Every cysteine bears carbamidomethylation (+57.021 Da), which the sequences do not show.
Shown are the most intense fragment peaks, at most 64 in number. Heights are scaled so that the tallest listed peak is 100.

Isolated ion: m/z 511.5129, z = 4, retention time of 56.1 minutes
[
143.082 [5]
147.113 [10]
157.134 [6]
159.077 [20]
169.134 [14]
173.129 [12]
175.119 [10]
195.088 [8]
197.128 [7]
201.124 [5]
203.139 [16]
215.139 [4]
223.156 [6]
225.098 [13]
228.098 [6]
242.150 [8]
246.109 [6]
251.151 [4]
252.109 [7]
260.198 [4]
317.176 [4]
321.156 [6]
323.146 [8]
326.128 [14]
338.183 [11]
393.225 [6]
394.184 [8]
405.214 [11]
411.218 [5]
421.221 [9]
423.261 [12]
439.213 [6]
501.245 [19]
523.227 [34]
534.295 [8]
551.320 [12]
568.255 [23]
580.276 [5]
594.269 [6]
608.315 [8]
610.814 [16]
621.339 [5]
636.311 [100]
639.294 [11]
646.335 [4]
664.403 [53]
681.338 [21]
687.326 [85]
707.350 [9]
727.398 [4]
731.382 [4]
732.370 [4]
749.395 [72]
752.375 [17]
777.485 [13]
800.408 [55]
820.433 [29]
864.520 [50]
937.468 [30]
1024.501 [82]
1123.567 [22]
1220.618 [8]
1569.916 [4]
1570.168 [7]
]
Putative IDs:
1. MGHIELAAPVSHIWYYR	0.99
Matched intensity: 41% | Cleavages seen: 14 of 16 | Observed mass: 2042.022 Da
Fragment annotation:
[
143.082 [5] (n/a)
147.113 [10] (n/a)
157.134 [6] (n/a)
159.077 [20] (n/a)
169.134 [14] (n/a)
173.129 [12] (n/a)
175.119 [10] (y1)
195.088 [8] (n/a)
197.128 [7] (n/a)
201.124 [5] (n/a)
203.139 [16] (n/a)
215.139 [4] (n/a)
223.156 [6] (n/a)
225.098 [13] (n/a)
228.098 [6] (n/a)
242.150 [8] (n/a)
246.109 [6] (n/a)
251.151 [4] (n/a)
252.109 [7] (n/a)
260.198 [4] (n/a)
317.176 [4] (n/a)
321.156 [6] (y2-NH3)
323.146 [8] (n/a)
326.128 [14] (b3)
338.183 [11] (y2)
393.225 [6] (n/a)
394.184 [8] (n/a)
405.214 [11] (n/a)
411.218 [5] (a4)
421.221 [9] (internal-PVSH)
423.261 [12] (n/a)
439.213 [6] (b4)
501.245 [19] (y3)
523.227 [34] (n/a)
534.295 [8] (n/a)
551.320 [12] (n/a)
568.255 [23] (b5)
580.276 [5] (n/a)
594.269 [6] (n/a)
608.315 [8] (n/a)
610.814 [16] (y9²⁺)
621.339 [5] (n/a)
636.311 [100] (n/a)
639.294 [11] (n/a)
646.335 [4] (y10²⁺)
664.403 [53] (n/a)
681.338 [21] (b6)
687.326 [85] (y4)
707.350 [9] (n/a)
727.398 [4] (n/a)
731.382 [4] (n/a)
732.370 [4] (n/a)
749.395 [72] (n/a)
752.375 [17] (b7)
777.485 [13] (n/a)
800.408 [55] (y5)
820.433 [29] (n/a)
864.520 [50] (n/a)
937.468 [30] (y6)
1024.501 [82] (y7)
1123.567 [22] (y8)
1220.618 [8] (y9)
1569.916 [4] (n/a)
1570.168 [7] (n/a)
]
Probably mixed in: NHAAEILAAL (2+), giving 203.139 -> y2, 252.109 -> b2, 323.146 -> b3, 394.184 -> b4, 523.227 -> b5, 636.311 -> b6, 749.395 -> b7, 820.433 -> b8

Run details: The sample: organism: Treponema phagedenis; material: cell pellet. Enzyme used for proteolysis: trypsin. Instrument = Q Exactive.